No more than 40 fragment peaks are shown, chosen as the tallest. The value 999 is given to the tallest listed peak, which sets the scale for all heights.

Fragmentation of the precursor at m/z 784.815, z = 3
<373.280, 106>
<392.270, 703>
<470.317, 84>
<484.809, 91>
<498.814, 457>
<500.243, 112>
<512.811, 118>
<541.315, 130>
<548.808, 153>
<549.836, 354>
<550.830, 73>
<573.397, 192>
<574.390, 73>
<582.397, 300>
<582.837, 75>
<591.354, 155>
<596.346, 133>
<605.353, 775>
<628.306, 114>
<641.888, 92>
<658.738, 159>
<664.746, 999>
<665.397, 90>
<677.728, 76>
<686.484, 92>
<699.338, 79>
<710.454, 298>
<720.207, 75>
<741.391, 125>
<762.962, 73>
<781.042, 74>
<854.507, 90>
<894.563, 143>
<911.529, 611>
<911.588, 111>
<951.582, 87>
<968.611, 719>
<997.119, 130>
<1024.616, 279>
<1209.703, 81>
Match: TGNRLRGLRGGAFVGLVQLRVL, probability 0.60
Fragment matches:
b9++	512.811
b10++	541.315
b12-H2O++	596.346
b12++	605.353
y6-NH3+	710.454
b17-NH3++	854.507
b9+	1024.616
b12+	1209.703

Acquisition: The sample material stems from Mus musculus. Sample conditions: material: liver; extract: endogenous peptide extract. Which protease was used? None; the peptides were measured undigested. Instrument of acquisition: timsTOF HT.